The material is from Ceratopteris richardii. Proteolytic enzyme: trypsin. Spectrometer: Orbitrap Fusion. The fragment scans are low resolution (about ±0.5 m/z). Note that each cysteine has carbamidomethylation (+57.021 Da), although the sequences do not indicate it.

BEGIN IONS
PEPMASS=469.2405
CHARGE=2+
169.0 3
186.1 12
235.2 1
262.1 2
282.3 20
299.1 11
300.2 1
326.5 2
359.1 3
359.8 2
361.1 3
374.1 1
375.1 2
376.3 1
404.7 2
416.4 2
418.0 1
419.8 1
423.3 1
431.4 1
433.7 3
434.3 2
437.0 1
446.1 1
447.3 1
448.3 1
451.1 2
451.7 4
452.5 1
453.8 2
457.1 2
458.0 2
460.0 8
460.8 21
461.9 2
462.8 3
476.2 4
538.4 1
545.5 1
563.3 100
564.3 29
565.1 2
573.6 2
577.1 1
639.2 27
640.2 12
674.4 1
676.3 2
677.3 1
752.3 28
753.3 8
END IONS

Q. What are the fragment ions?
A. y(3) +VSR 361.1; y(4) +D 476.2; y(5) +Y 639.2; y(6) +I 752.3; b(2) +GQ 186.1; b(3) +I 299.1; b(6) +YDV 676.3; b(2)-NH3 169.0; y(5) 13C 640.2; y(6) 13C 753.3

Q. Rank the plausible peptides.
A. GQIYDVSR (very strong, 99%)

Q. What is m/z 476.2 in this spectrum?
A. You are looking at y(4) at m/z 476.2, which corresponds to the last 4 residues (DVSR), charge 1+.

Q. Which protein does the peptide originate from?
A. Cytochrome b5 heme-binding domain-containing protein (KP509_18G079200, A0A8T2SSS0), residues 89 to 96.